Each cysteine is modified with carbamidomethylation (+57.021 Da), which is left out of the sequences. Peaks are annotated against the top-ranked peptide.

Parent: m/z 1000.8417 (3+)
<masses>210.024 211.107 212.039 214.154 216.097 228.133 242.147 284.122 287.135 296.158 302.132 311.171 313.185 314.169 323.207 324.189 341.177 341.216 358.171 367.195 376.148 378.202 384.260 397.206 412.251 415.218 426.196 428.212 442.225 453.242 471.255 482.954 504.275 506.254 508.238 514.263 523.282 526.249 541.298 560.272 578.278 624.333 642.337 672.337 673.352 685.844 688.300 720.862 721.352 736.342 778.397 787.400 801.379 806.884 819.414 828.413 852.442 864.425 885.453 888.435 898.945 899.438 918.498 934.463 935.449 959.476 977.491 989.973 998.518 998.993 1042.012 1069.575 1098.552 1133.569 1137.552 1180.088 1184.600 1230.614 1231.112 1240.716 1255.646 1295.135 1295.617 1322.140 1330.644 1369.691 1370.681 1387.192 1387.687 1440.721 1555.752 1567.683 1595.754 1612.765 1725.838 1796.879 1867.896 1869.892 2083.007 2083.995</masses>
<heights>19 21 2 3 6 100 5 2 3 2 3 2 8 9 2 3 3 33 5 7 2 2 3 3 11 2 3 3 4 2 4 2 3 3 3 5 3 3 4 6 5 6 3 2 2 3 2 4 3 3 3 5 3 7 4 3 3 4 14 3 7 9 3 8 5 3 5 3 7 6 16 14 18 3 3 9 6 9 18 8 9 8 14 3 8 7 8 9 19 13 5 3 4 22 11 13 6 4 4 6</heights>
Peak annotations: 367.195 is y3, 514.263 is y4, 672.337 is y6, 885.453 is y8, 1069.575 is y10, 1184.600 is y11, 1255.646 is y12, 1369.691 is y13, 1440.721 is y14, 720.862 is y14^2, 1555.752 is y15, 1612.765 is y16, 806.884 is y16^2, 1725.838 is y17, 1796.879 is y18, 898.945 is y18^2, 1867.896 is y19, 934.463 is y19^2, 2083.007 is y21, 1042.012 is y21^2, 1098.552 is y22^2, 1180.088 is y23^2, 1230.614 is y24^2, 1295.135 is y25^2, 1330.644 is y26^2, 1387.192 is y27^2, 228.133 is b2, 341.216 is b3, 412.251 is b4, 541.298 is b5, 642.337 is b6, 918.498 is b8, 1133.569 is b10, 1595.754 is y16-NH3, 989.973 is y20-NH3^2, 1322.140 is y26-NH3^2, 211.107 is b2-NH3, 323.207 is b3-H2O, 324.189 is b3-NH3, 523.282 is b5-H2O, 624.333 is b6-H2O, 787.400 is b7-H2O, 384.260 is a4, 214.154 is internal QL-CO, 216.097 is internal SQ, 242.147 is internal QL, 284.122 is internal AET-H2O, 287.135 is internal SQA, 296.158 is internal LAE-H2O, 302.132 is internal AET, 313.185 is internal QLA, 314.169 is internal LAE, 358.171 is internal SQAA, 378.202 is internal TYL, 415.218 is internal LAET, 442.225 is internal QLAE, 1231.112 is y24^2 isotope, 1387.687 is y27^2 isotope, 2083.995 is y21 isotope
Matches:
1. VQLAETYLSQAALGDANADAIGRGTFYGK (prob. 99%)
Mods: none; Calculated mass: 2999.4989 Da; Precursor error: +1.5 ppm; Cleavages seen: 21 of 28; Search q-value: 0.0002; Stretches of unproven order: V1-Q2, S9-Q10, A20-I21, G22-R23, G24-T25, Y27-K29

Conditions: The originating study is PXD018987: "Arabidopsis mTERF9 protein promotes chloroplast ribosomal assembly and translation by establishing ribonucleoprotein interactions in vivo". The specimen is from Arabidopsis thaliana. Protein cleavage by trypsin. Run on Q Exactive.